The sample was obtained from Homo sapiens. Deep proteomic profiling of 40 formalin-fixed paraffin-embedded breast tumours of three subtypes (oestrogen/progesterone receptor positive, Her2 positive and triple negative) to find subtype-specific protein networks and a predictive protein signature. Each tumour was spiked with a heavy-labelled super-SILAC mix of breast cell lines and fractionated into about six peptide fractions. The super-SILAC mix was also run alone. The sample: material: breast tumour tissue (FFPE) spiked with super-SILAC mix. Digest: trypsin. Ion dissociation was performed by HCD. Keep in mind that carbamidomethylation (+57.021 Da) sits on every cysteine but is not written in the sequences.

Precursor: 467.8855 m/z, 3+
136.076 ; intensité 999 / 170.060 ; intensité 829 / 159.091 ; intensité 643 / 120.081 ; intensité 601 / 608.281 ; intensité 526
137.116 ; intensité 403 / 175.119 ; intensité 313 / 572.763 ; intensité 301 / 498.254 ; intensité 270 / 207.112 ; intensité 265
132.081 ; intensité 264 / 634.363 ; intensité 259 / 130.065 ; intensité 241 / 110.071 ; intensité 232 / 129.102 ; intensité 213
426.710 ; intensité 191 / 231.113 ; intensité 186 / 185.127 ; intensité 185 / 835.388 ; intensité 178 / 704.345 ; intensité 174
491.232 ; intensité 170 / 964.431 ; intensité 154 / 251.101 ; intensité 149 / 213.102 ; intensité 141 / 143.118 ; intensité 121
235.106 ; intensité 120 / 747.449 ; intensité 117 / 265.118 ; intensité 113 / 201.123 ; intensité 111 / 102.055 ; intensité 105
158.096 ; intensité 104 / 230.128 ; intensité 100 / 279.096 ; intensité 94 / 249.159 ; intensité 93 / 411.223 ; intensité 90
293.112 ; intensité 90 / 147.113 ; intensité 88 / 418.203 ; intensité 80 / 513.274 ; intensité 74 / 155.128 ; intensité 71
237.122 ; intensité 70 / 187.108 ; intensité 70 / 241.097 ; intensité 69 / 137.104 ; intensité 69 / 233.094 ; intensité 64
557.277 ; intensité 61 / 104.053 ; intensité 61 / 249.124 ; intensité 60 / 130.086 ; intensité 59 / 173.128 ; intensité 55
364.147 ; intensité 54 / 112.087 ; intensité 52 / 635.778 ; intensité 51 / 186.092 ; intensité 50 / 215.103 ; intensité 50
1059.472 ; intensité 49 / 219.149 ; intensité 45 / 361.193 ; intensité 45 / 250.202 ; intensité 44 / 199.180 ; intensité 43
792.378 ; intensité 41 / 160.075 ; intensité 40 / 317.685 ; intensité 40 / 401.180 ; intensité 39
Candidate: WAYEMFRNER [99%]
Modifications: none
Formula: C63H88N18O17S
Error: +3.6 ppm
Backbone bonds with an ion: 7 of 9
Protein: Acetyl-CoA carboxylase 2 (ACACB, O00763)
Taxon: Homo sapiens
Observed mass: 1400.635 Da
Order not fixed by the main ion series: F6-R7, N8-E9
Fragment annotation: {"102.055": "Imm-E", "104.053": "Imm-M", "112.087": "Imm-R-NH3", "120.081": "Imm-F", "136.076": "Imm-Y", "159.091": "Imm-W", "175.119": "y1", "207.112": "internal-AY-CO", "230.128": "a2", "235.106": "internal-AY", "265.118": "internal-YE-CO", "293.112": "internal-YE", "361.193": "y5++", "364.147": "internal-AYE", "401.180": "y3-NH3", "418.203": "y3", "426.710": "y6++", "491.232": "y7++", "557.277": "y4-NH3", "572.763": "y8++", "608.281": "y9++", "704.345": "y5-NH3", "835.388": "y6-NH3", "964.431": "y7-NH3"}